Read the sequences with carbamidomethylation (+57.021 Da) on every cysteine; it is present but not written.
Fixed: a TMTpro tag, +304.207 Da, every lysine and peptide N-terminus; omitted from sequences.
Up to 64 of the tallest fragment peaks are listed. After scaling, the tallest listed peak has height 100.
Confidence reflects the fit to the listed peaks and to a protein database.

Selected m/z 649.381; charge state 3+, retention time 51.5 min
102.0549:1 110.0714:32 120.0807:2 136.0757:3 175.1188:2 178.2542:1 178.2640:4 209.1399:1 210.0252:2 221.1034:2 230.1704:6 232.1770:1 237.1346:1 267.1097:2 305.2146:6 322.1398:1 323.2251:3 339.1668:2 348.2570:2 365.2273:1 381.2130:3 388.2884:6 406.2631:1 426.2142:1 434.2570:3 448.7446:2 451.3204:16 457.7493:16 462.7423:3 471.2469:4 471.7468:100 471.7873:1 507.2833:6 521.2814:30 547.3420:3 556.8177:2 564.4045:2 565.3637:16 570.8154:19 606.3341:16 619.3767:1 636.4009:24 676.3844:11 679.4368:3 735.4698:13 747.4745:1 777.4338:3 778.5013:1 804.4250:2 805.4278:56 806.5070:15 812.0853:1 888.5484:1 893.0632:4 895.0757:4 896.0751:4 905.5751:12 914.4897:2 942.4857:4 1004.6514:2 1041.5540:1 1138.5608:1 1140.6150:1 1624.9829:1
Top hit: ELEEHVVAVANK 0.99
Modified residues: only the fixed ones
Explained intensity: 80%
Bond coverage: 11 of 11
Source protein: Trafficking protein particle complex 8 (Trappc8, A0A286YCX6)
Residues: 712-723
Observed mass: 1945.121 Da
Residues whose order the peaks leave open: none
What each peak is: imm E 102.0549; imm H 110.0714; HV-CO internal 209.1399; HV internal 237.1346; EH internal 267.1097; cleaved tag 305.2146; a1 406.2631; b1 434.2570; y1 451.3204; b5-H2O²⁺ 462.7423; b5²⁺ 471.7468; b6²⁺ 521.2814; b2 547.3420; y2 565.3637; b7²⁺ 570.8154; b8²⁺ 606.3341; y3-NH3 619.3767; y3 636.4009; b3 676.3844; y4 735.4698; a4 777.4338; b4 805.4278; y5 806.5070; y6-NH3 888.5484; y6 905.5751; a5 914.4897; b5 942.4857; y7 1004.6514; b6 1041.5540; b7 1140.6150

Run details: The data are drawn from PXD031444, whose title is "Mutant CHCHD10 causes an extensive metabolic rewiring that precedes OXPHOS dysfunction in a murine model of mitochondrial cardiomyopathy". Taxonomy: Mus musculus. Experimental condition: material: heart. Protease used: trypsin. The spectra come from Orbitrap Fusion Lumos, and fragmentation was by HCD.